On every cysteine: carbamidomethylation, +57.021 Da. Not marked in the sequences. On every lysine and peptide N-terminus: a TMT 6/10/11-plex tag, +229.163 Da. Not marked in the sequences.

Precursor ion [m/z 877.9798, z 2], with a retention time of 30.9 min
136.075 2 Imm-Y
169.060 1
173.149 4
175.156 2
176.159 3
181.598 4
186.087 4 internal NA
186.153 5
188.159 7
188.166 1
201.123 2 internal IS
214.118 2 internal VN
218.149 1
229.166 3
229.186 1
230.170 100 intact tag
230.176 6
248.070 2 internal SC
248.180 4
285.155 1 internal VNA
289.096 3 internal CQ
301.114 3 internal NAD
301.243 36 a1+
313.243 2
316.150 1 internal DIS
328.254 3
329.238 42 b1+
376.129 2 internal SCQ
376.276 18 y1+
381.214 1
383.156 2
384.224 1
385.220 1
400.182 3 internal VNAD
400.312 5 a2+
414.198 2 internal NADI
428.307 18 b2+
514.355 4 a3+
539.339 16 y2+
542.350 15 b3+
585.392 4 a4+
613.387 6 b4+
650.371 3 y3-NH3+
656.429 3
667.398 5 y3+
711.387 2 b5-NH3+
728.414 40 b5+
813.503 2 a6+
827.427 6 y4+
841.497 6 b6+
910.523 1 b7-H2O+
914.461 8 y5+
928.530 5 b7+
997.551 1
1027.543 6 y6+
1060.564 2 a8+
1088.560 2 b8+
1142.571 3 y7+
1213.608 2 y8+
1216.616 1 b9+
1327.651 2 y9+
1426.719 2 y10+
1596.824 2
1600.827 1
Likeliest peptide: VVNADISCQYK
Probability correct: 99%
Theoretical neutral mass: 1753.9439 Da; Explained intensity: 87%; Bonds covered: 10 of 10; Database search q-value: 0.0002; Neutral mass: 1753.945 Da; Order taken from the database: none

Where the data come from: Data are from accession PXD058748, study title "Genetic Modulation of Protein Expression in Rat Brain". Species of origin: Rattus norvegicus. Experimental condition: material: whole brain. Proteolysis: trypsin. Spectra from Orbitrap Fusion, fragmentation method HCD.